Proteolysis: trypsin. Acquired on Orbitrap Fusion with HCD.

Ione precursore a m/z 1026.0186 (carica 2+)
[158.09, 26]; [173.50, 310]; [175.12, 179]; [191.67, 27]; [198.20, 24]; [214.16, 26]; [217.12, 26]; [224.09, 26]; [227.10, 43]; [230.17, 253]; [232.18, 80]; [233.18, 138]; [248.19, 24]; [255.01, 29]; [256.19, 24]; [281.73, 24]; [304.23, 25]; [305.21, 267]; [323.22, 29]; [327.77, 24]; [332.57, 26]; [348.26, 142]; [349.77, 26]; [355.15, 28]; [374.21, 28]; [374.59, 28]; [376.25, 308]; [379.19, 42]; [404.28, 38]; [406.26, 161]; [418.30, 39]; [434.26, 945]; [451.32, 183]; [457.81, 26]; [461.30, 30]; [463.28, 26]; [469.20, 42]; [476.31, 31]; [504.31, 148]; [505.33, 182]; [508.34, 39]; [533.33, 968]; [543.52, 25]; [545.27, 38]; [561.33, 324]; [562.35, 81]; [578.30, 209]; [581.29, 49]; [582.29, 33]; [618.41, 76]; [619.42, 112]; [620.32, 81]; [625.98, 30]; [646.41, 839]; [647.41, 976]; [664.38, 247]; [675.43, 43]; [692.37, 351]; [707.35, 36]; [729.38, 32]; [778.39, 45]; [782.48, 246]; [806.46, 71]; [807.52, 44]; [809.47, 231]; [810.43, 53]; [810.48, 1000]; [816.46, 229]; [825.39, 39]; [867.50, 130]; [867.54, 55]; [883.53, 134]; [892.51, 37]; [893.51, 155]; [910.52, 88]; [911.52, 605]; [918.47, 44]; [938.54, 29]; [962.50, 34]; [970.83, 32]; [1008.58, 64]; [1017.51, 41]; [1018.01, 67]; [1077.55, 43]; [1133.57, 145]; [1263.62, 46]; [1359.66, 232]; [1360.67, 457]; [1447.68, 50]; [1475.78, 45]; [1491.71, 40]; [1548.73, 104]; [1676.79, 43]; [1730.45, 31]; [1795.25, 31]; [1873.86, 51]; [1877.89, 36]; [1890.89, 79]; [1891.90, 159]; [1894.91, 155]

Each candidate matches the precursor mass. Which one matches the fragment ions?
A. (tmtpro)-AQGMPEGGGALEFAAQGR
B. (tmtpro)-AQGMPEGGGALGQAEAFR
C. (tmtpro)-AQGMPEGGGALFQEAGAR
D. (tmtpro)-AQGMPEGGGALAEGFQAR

D, namely (tmtpro)-AQGMPEGGGALAEGFQAR. Series b and y, matched ions: 10 for A, 10 for B, 11 for C and 13 for D.

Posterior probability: 99%
Fragment assignments:
mz,ion
692.37,b(4)
561.33,b(3)
376.25,b(1)
305.21,whole tag
664.38,a(4)
1359.66,y(14)
578.30,y(5)
175.12,y(1)
504.31,b(2)
1133.57,y(12)
348.26,a(1)
1018.01,p-NH3++ M+1
778.39,y(7)
918.47,b(6)
1017.51,p-NH3++
707.35,y(6)
962.50,y(9)
476.31,a(2)
374.21,y(3)
158.09,y(1)-NH3